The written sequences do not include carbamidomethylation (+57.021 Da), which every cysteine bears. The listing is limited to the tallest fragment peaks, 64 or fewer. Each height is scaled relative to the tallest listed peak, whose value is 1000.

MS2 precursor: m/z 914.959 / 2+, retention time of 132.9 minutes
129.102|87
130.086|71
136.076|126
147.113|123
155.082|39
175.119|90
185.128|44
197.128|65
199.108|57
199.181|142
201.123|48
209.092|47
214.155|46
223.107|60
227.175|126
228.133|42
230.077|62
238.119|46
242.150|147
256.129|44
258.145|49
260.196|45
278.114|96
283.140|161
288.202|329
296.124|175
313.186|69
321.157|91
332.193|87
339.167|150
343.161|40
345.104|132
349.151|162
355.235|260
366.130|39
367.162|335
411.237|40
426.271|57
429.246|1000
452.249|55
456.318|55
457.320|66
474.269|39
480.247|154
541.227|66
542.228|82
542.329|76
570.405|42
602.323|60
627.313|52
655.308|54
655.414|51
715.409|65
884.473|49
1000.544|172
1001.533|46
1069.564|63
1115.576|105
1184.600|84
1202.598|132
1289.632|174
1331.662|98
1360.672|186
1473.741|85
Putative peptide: EPSALFDNANDLLPGQK, high
Calculated monoisotopic mass: 1827.9003 Da | Cleavages seen: 8 of 16 | From protein: Uncharacterized protein (CELE_Y47G6A.3, Q9N3R8) | Neutral mass: 1827.903 Da
Explained peaks: y1 = 147.113, y3 = 332.193, y4 = 429.246, y5 = 542.329, y6 = 655.414, y10 = 1069.564, y11 = 1184.600, y12 = 1331.662, y1-H2O = 129.102, y1-NH3 = 130.086, y2-NH3 = 258.145, y4-H2O = 411.237, b2-H2O = 209.092, b3-H2O = 296.124, b4-H2O = 367.162, b5-H2O = 480.247, b6-H2O = 627.313, a2 = 199.108, PSA-H2O internal = 238.119, PSA internal = 256.129, PGQ internal = 283.140, NDL internal = 343.161

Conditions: Species listed for the study: Caenorhabditis elegans and Homo sapiens. Cleaved with trypsin. These are HCD spectra acquired on Q Exactive HF.